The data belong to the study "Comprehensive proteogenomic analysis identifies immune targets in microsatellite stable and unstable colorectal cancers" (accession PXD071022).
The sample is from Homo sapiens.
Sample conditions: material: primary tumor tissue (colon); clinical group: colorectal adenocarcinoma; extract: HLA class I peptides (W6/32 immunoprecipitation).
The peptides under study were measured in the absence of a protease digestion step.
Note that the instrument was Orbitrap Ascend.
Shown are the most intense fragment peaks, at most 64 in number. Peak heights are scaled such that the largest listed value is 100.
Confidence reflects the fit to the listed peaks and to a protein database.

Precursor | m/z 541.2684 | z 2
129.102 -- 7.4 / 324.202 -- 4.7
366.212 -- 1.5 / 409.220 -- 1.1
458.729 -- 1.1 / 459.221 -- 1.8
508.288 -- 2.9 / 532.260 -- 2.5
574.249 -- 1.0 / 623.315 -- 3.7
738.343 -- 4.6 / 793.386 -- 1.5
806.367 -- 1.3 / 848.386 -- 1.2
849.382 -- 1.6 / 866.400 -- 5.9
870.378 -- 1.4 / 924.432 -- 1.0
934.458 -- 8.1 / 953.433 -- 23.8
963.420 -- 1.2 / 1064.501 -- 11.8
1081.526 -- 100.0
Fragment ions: 409.220 = y3+, 508.288 = y4+, 623.315 = y5+, 738.343 = y6+, 866.400 = y7+, 953.433 = y8+, 459.221 = b4+, 574.249 = b5+, 458.729 = b8++, 848.386 = y7-H2O+, 849.382 = y7-NH3+, 532.260 = prec-H2O++, 1081.526 = prec+
Rank 1: KSQDDVSRF, probability 99%
Elemental formula: C45H72N14O17 | Bond coverage: 7 of 8 | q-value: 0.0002 | From protein: Collagen alpha-3(VI) chain (COL6A3, P12111) | Residues: 1551-1559 | Precursor neutral mass: 1080.522 Da | Residues whose order the peaks leave open: S7-R8